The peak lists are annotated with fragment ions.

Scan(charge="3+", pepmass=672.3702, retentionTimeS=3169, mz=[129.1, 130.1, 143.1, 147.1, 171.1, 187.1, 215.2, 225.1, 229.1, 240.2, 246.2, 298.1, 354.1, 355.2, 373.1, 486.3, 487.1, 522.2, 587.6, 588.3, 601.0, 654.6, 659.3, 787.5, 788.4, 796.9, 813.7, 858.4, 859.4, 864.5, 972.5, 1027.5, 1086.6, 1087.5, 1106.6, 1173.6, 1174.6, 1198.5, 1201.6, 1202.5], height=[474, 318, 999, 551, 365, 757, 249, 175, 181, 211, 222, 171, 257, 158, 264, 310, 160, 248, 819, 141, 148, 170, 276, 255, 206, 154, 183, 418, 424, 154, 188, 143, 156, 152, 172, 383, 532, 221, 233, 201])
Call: no confident match
Neutral mass: 2014.089 Da

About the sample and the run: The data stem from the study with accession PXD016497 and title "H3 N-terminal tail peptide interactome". Source organism: Xenopus laevis. The study asks why the histone variant H3.3, and in particular its serine 31, is required for Xenopus gastrulation. Biotinylated H3.3 N-terminal tail peptides (wild type, S31A, phospho-mimic S31D) were used as baits in pull-downs from interphase or mitotic Xenopus egg extracts to identify proteins attracted or repelled by the S31 change. Experimental condition: material: egg extract; extract: biotinylated H3.3 N-terminal tail peptide pull-down, streptavidin beads. The protease here was trypsin. The fragmentation method was HCD, and the measurements were made on Orbitrap Fusion. Fragments were measured at unit resolution, so match them within 0.5 m/z.